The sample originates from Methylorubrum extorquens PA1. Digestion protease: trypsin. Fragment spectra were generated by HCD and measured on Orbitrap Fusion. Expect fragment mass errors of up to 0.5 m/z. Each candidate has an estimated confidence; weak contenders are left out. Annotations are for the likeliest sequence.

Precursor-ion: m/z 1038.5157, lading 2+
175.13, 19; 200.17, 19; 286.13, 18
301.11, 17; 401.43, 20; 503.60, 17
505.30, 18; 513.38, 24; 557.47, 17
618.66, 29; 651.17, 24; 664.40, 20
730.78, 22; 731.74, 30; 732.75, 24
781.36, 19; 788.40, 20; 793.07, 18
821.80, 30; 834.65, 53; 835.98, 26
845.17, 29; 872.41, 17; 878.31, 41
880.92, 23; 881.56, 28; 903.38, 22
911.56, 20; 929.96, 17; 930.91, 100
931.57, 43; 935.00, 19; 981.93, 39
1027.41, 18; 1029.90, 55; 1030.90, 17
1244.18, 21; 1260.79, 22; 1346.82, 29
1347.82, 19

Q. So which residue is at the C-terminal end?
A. The residue is arginine (R).

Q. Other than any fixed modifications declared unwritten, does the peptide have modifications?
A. No modifications to list.

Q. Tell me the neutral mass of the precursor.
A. Using (m/z − 1.00728) × 2, the mass is 2075.017 Da.

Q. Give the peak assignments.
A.
y1: 175.13
y5: 505.30
y6: 618.66
b7 or y13++: 730.78
y7: 731.74
y14++: 788.40
y9: 981.93
precursor-H2O++: 1029.90
y12: 1346.82
y12 isotope: 1347.82

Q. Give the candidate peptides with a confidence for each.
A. LSDGEDLSYDHLILATGTR [confident]